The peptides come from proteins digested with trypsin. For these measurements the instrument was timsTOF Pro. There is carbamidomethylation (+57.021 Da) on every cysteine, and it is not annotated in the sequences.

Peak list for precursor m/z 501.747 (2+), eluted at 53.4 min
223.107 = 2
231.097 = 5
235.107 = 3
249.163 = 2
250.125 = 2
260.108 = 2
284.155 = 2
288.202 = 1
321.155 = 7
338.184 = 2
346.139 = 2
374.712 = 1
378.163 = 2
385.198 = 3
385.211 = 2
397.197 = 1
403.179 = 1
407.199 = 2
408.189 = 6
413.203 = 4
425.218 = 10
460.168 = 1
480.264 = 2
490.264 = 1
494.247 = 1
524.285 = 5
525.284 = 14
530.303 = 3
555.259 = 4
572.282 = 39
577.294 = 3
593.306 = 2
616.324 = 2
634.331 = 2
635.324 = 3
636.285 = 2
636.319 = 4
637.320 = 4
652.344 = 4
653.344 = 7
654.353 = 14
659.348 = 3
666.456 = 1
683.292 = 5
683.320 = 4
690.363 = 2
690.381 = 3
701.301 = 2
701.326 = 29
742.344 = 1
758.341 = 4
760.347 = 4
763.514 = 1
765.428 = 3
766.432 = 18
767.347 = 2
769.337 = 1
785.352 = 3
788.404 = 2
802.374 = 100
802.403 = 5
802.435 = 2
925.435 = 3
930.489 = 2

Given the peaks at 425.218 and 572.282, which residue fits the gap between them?
The gap equals 147.064 and corresponds to phenylalanine (F), which has a residue mass of 147.068.

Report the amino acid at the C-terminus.
It is arginine (R).

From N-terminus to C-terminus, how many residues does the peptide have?
It contains 8 residues.

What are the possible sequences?
SITEFSYR (confidence 99%)

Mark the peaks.
231.10 = int. TE, 235.11 = int. FS, 321.16 = y2-NH3, 338.18 = y2, 407.20 = y3-H2O, 408.19 = y3-NH3, 413.20 = b4-H2O, 425.22 = y3, 555.26 = y4-NH3, 572.28 = y4, 683.32 = y5-H2O, 701.33 = y5, 785.35 = y6-NH3, 802.37 = y6

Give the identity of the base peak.
The ion observed at m/z 802.374 is y6. It represents the last 6 residues (TEFSYR), charge 1+.

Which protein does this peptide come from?
Threonine dehydratase, mitochondrial (SPBC1677.03c, O94634), residues 449 to 456.

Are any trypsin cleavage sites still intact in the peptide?
The peptide contains none.